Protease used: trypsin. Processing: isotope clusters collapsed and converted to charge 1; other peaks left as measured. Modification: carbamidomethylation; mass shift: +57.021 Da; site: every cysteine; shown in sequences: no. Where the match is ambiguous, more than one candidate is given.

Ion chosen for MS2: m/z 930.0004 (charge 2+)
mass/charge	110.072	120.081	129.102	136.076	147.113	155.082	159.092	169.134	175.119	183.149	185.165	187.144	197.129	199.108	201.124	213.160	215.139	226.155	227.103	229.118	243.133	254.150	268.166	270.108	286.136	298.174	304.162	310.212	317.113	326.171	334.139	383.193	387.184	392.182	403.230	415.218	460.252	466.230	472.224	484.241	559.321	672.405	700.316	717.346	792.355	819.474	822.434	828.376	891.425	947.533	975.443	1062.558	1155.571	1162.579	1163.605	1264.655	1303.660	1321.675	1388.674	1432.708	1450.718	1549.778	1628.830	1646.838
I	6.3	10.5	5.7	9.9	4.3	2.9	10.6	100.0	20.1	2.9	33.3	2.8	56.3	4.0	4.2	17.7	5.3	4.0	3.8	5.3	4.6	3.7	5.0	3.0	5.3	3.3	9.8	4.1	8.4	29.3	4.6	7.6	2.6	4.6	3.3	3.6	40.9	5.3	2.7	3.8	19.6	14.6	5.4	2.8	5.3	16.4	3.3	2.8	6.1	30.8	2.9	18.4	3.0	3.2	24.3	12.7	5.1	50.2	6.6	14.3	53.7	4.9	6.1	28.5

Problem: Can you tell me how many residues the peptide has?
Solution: Residue count: 17.

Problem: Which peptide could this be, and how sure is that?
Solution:
#1 IVPVEGTTDQFLVGVER: 0.99

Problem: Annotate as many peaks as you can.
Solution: 175.119 (y1), 304.162 (y2), 403.230 (y3), 460.252 (y4), 559.321 (y5), 672.405 (y6), 819.474 (y7), 947.533 (y8), 1062.558 (y9), 1163.605 (y10), 1264.655 (y11), 1321.675 (y12), 1450.718 (y13), 1549.778 (y14), 1646.838 (y15), 213.160 (b2), 310.212 (b3), 1303.660 (y12-H2O), 1432.708 (y13-H2O), 717.346 (y13-NH3++), 1628.830 (y15-H2O), 185.165 (a2), 169.134 (int VP-CO), 197.129 (int VP), 201.124 (int VE-CO), 229.118 (int VE), 326.171 (int PVE), 383.193 (int PVEG), 484.241 (int PVEGT), 120.081 (imm(F))

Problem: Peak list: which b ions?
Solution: b2 and b3.

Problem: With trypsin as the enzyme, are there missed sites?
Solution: The peptide contains none.

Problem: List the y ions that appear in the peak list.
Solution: y1, y2, y3, y4, y5, y6, y7, y8, y9, y10, y11, y12, y13, y14 and y15.